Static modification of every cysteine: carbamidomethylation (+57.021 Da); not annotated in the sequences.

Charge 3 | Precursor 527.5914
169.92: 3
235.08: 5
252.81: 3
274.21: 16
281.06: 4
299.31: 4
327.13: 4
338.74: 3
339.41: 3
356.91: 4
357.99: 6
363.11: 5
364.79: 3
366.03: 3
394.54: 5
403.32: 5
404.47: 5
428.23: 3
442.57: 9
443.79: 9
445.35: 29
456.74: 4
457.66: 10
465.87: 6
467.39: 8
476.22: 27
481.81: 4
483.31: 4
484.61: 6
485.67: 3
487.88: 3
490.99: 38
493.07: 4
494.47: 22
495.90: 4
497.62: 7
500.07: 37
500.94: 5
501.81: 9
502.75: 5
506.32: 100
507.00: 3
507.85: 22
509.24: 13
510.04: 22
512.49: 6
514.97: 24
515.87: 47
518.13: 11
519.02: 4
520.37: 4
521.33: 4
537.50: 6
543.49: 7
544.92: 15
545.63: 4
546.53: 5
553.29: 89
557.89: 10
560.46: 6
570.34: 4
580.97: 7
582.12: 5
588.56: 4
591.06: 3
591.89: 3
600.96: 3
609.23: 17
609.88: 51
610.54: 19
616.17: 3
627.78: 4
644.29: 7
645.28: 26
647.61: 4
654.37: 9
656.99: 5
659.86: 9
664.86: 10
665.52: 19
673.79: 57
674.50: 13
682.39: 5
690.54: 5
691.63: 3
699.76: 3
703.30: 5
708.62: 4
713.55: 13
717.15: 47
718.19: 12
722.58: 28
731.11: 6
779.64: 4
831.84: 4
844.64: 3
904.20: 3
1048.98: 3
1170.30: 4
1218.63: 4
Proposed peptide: M[Oxidation]SQLSETQKEEVR (high)
Mods: oxidation on M1
Explained intensity: 34%
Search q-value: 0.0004
Precursor neutral mass: 1579.752 Da
Annotation:
y9 2+	553.29
y11 2+	673.79
y10 2+	609.88
y12 2+	717.15
y7 2+	445.35
b4	476.22
b11-H2O 2+	645.28
y8 2+	510.04
y2	274.21
y11-H2O 2+	664.86
b11 2+	654.37
y3	403.32
b2	235.08
b3	363.11
y10	1218.63

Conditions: organism=Trichococcus patagoniensis. The sample: strain: DSM 18806T; material: cells; treatment: growth at 30 °C; extract: French press lysate, in-gel tryptic digest; fraction: gel slice c. Digestion of the proteins employed trypsin. Spectra were recorded on LTQ Orbitrap using CID fragmentation. Low-resolution MS/MS; allow 0.5 m/z on fragment masses.